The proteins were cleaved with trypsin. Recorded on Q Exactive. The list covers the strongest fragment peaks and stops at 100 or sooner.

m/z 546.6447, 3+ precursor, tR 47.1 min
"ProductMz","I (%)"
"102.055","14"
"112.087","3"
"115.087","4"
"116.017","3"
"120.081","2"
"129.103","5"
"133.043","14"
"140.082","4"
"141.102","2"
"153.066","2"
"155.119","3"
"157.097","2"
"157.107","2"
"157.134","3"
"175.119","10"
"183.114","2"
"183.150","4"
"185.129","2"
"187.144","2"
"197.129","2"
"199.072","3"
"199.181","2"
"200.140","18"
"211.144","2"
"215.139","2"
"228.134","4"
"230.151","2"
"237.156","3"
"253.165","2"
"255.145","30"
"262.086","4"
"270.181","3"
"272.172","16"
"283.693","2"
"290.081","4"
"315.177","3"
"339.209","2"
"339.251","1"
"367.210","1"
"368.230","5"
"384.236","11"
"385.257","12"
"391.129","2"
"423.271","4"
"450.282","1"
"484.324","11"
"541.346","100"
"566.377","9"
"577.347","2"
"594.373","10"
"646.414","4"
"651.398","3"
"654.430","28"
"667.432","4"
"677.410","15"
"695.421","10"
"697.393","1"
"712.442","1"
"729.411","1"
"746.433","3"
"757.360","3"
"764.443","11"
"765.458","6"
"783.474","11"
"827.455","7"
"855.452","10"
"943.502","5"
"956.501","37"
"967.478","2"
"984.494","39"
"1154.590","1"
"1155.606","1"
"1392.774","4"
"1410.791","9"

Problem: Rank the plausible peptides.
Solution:
#1 NIRPITC[Carbamidomethyl]EIGVLPR [confident, 99%]

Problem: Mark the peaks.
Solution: 102.055 (imm. E), 112.087 (imm. R-NH3), 129.103 (int(GV-CO)), 133.043 (imm. C(cam)), 157.097 (int(GV)), 157.107 (y(1)-H2O), 175.119 (y(1)), 183.150 (int(PI-CO)), 187.144 (int(IT-CO)), 197.129 (int(IT-H2O)), 200.140 (a(2)), 211.144 (int(PI)), 215.139 (int(IT)), 228.134 (b(2)), 255.145 (y(2)-NH3), 262.086 (int(TC[Carbamidomethyl])), 270.181 (int(IGV)), 272.172 (y(2)), 290.081 (int(C[Carbamidomethyl]E)), 339.209 (b(6)-H2O++), 367.210 (b(3)-NH3), 368.230 (y(3)-NH3), 384.236 (b(3)), 385.257 (y(3)), 391.129 (int(TC[Carbamidomethyl]E)), 484.324 (y(4)), 541.346 (y(5)), 566.377 (a(5)), 577.347 (b(5)-NH3), 594.373 (b(5)), 654.430 (y(6)), 677.410 (b(6)-H2O), 695.421 (b(6)), 765.458 (y(7)-H2O), 783.474 (y(7)), 827.455 (a(7)), 855.452 (b(7)), 943.502 (y(8)), 956.501 (a(8)), 984.494 (b(8)), 1154.590 (b(10)), 1392.774 (y(12)-H2O), 1410.791 (y(12))

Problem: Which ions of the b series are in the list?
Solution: b2, b3, b5, b6, b7, b8 and b10.